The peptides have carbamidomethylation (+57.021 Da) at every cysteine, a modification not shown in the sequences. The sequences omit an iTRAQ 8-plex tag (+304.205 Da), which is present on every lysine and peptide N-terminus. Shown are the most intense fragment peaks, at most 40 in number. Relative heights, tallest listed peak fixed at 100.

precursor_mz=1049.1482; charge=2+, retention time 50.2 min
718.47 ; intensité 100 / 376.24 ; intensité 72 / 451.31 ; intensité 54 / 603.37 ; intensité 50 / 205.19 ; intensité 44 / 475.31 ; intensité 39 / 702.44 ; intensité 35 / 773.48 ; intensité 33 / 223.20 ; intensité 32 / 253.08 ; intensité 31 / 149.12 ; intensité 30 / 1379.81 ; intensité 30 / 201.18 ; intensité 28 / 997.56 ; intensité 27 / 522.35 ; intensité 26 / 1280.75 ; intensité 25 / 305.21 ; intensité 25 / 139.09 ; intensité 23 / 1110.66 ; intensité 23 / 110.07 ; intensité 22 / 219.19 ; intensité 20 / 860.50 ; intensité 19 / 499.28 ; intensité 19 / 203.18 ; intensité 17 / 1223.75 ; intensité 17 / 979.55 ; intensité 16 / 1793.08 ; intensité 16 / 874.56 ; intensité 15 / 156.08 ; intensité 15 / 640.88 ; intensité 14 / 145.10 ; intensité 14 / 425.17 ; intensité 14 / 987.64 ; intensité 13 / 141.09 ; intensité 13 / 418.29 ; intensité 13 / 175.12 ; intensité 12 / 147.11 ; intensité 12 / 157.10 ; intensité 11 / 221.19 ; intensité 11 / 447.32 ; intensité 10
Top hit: AVQVASHILGVPVAK - 99%
Modified residues: only the fixed ones; Calculated monoisotopic mass: 2096.2931 Da; Intensity explained: 63%; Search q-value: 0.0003; Stretches of unproven order: P12-V13
What each peak is:
ion	m/z
y1 +K	451.31
y2 +A	522.35
y4 +PV	718.47
y6 +GV	874.56
y7 +L	987.64
b1 +A	376.24
b2 +V	475.31
b3 +Q	603.37
b4 +V	702.44
b5 +A	773.48
b6 +S	860.50
b7 +H	997.56
b7(2+)	499.28
b8 +I	1110.66
b10 +LG	1280.75
b10(2+)	640.88
b11 +V	1379.81
b7-H2O	979.55
a2	447.32
int GV	157.10
immonium H	110.07

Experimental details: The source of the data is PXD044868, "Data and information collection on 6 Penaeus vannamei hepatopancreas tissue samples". Sample origin: Penaeus vannamei. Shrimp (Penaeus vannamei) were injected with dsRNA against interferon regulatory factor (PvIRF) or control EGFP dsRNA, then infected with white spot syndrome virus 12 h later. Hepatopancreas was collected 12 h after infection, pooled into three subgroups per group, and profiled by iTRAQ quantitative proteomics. Experimental condition: material: hepatopancreas; treatment: white spot syndrome virus infection; time: 12 h post infection. Proteolysis: trypsin. Note that the instrument was Q Exactive HF.